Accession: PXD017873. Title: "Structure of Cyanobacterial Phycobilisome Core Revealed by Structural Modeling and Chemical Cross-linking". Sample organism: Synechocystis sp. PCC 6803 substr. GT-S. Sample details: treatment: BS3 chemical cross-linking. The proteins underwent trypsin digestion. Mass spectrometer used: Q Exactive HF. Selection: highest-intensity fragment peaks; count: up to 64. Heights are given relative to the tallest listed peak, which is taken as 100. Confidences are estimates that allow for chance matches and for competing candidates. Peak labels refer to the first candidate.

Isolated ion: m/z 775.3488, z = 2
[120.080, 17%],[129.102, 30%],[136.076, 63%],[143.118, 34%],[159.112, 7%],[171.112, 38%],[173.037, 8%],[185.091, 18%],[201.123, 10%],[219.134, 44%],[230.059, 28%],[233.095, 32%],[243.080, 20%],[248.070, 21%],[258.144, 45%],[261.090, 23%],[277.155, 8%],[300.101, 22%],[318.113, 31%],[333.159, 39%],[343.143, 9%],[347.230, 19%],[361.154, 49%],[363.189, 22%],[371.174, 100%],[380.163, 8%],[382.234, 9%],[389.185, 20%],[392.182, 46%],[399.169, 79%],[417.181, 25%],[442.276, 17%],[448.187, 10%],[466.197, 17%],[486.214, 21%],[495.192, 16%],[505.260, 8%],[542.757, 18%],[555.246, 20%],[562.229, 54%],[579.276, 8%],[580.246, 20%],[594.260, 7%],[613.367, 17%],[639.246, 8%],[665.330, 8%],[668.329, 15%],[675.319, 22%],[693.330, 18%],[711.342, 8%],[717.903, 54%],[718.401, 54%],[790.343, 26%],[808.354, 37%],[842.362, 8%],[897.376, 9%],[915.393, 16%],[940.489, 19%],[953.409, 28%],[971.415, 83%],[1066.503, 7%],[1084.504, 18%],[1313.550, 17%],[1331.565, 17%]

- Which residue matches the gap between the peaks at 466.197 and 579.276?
  Delta = 113.079; match: leucine or isoleucine (L/I) (residue mass 113.084).

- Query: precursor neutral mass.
  M = (m/z − 1.00728) × 2 = 1548.683 Da.

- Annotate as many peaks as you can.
  219.134 is y2 +LS, 363.189 is y4 +SG, 466.197 is y5 +C, 579.276 is y6 +I, 261.090 is b2 +EM, 318.113 is b3 +G, 417.181 is b4 +V, 580.246 is b5 +Y, 693.330 is b6 +L, 808.354 is b7 +D, 971.415 is b8 +Y, 1084.504 is b9 +I, 1331.565 is b12 +CSG, 201.123 is y2-H2O, 258.144 is y3-H2O, 448.187 is y5-H2O, 243.080 is b2-H2O, 300.101 is b3-H2O, 399.169 is b4-H2O, 562.229 is b5-H2O, 675.319 is b6-H2O, 790.343 is b7-H2O, 953.409 is b8-H2O, 1066.503 is b9-H2O, 1313.550 is b12-H2O, 233.095 is a2, 389.185 is a4, 665.330 is a6, 143.118 is internal GL-CO, 171.112 is internal GL, 230.059 is internal CSG-H2O, 248.070 is internal CSG, 277.155 is internal YL, 361.154 is internal ICSG, 380.163 is internal YIC, 392.182 is internal YLD, 495.192 is internal DYIC, 555.246 is internal YLDY, 136.076 is immonium Y

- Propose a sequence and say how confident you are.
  {"EMGVYLDYICSGLS": "confident"}

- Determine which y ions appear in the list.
  y2, y4, y5 and y6.

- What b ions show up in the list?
  b2, b3, b4, b5, b6, b7, b8, b9 and b12.

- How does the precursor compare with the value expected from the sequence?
  Taking 775.3493 as the calculated m/z, the error equals -0.6 ppm.

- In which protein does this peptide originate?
  Allophycocyanin beta chain (apcB, Q01952), residues 148 to 161.